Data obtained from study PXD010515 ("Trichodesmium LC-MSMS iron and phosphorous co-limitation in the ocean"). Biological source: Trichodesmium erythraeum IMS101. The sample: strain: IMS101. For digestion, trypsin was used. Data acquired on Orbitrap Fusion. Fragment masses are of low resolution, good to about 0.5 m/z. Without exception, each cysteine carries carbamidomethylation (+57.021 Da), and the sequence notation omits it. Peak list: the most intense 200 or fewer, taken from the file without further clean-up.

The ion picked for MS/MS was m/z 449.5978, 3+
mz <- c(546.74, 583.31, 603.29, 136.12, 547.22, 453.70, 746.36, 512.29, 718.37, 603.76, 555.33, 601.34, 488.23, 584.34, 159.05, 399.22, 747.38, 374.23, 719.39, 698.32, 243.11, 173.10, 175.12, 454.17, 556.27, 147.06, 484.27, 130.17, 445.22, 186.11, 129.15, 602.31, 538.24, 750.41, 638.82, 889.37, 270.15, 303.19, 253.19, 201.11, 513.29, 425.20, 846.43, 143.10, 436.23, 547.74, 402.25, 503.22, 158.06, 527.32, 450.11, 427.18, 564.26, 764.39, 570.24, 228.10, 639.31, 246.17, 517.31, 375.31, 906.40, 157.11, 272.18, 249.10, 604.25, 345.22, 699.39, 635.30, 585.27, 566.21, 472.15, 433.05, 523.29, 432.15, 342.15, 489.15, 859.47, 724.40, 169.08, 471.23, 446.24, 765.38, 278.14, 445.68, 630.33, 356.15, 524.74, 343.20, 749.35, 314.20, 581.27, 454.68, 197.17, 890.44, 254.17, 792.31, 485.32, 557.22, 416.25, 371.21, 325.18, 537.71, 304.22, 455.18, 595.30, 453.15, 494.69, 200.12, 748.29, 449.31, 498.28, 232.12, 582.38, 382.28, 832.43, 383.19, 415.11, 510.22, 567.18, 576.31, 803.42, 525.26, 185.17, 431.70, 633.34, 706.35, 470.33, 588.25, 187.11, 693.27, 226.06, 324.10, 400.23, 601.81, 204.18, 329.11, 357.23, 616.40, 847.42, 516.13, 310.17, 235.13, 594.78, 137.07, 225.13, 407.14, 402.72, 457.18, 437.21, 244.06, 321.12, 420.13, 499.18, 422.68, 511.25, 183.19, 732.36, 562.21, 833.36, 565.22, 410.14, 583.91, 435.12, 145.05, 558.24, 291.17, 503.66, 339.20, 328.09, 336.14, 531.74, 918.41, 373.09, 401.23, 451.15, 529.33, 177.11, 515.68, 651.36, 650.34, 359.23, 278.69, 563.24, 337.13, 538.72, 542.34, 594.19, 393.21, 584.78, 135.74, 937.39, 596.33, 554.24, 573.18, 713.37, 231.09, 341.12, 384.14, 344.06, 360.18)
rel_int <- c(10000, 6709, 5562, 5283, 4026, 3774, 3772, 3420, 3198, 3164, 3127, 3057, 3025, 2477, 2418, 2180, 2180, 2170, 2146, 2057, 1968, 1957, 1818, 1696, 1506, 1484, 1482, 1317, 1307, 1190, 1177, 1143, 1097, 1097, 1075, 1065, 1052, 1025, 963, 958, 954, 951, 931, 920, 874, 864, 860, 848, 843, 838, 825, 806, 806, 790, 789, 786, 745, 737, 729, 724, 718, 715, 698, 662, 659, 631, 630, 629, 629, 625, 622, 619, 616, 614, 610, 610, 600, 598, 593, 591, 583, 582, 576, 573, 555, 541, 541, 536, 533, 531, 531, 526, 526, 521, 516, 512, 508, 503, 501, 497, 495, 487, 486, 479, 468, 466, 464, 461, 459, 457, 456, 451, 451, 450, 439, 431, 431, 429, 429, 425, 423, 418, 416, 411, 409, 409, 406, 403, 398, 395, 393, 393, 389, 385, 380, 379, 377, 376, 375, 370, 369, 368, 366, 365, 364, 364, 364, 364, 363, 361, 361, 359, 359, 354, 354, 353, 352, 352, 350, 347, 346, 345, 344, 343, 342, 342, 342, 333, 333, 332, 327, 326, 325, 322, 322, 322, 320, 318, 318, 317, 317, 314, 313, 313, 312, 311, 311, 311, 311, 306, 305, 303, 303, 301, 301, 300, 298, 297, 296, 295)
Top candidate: LRELAYLNAGVK (prob. 99%)
PTMs: none | Molecular formula: C61H103N17O17 | Precursor error: -0.2 ppm | Bond coverage: 10 of 11
Ions assigned: 136.12 imm. Y, 147.06 y1, 246.17 y2, 270.15 b2, 303.19 y3, 374.23 y4, 375.31 y4 M+1, 399.22 b3, 400.23 b3 M+1, 484.27 a4, 488.23 y5, 489.15 y5 M+1, 512.29 b4, 513.29 b4 M+1, 555.33 a5, 583.31 b5, 601.34 y6, 746.36 b6, 747.38 b6 M+1, 764.39 y7, 859.47 b7